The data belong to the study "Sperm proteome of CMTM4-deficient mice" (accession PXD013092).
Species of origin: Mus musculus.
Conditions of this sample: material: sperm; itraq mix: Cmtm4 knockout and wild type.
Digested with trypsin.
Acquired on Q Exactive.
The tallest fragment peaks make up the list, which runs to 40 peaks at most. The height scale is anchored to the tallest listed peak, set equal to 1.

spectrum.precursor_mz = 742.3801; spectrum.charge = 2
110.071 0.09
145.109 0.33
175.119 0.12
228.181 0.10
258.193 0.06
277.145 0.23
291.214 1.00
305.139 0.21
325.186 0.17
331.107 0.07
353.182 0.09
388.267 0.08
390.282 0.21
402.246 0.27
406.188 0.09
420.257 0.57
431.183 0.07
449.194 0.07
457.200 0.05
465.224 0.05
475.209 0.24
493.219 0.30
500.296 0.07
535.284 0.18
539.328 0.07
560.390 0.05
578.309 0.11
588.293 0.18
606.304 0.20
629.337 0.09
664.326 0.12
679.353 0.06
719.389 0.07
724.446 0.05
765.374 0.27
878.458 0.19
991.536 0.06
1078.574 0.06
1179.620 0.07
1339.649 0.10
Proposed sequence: [iTRAQ4plex]-C[Carbamidomethyl]TSIITEDEK[iTRAQ4plex]
ID confidence: confident
Theoretical neutral mass: 1482.7479 Da | Intensity explained: 74% | Bonds covered: 9 of 9 | Source protein: Acid ceramidase (Asah1, Q9WV54) | Residues: 142-151 | Taxon: Mus musculus | Precursor neutral mass: 1482.746 Da | Specificity: one end was not made by the enzyme
Fragment ions:
291.214,y1
420.257,y2
535.284,y3
664.326,y4
765.374,y5
878.458,y6
991.536,y7
1078.574,y8
1179.620,y9
305.139,b1
406.188,b2
493.219,b3
606.304,b4
719.389,b5
402.246,y2-H2O
475.209,b3-H2O
588.293,b4-H2O
277.145,a1
465.224,a3
578.309,a4
145.109,cleaved tag